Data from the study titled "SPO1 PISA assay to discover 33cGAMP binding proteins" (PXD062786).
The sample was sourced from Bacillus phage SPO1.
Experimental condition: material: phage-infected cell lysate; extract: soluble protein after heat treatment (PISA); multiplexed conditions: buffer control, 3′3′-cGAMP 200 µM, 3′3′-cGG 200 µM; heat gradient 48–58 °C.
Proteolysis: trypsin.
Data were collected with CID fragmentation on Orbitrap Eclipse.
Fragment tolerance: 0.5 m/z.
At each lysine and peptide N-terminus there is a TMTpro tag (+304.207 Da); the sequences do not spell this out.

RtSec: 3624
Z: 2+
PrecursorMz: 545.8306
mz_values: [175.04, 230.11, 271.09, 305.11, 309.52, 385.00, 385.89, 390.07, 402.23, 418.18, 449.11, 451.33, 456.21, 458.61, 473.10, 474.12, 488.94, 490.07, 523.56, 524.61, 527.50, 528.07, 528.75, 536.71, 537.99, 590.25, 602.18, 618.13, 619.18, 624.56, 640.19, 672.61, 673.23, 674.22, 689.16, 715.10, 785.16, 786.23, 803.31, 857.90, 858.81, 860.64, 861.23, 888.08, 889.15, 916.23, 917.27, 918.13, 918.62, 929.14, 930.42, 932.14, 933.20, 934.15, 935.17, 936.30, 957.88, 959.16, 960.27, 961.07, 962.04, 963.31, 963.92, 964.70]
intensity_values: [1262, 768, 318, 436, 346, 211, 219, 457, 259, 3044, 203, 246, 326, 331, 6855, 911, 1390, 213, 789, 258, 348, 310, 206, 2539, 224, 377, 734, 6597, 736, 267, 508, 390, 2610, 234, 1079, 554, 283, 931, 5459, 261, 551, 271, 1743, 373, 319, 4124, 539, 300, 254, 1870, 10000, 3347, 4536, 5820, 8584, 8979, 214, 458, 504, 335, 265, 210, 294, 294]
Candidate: LAEANLR, probability 99%
Mods: only the fixed ones
Chemical formula: C41[13C]7H84N12[15N]2O14
Monoisotopic mass: 1089.6467 Da
Mass error: -0.0 ppm
Bonds covered: 6 of 6
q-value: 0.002
Observed mass: 1089.647 Da
Order not shown by the fragments: none
Peak assignments: y4 (473.10), b3 (618.13), b5 (803.31), b6 (916.23), b1 (418.18), y6 (673.23), precursor-H2O++ (536.71), b2 (488.94), y1 (175.04), b4 (689.16), b5-NH3 (786.23), y4 iso1 (474.12), b3 iso1 (619.18), y5 (602.18), b6 iso1 (917.27), a1 (390.07), a3 (590.25), y2-NH3 (271.09), y3 (402.23), y6 iso1 (674.22), b2 iso1 (490.07), y3-NH3 (385.00)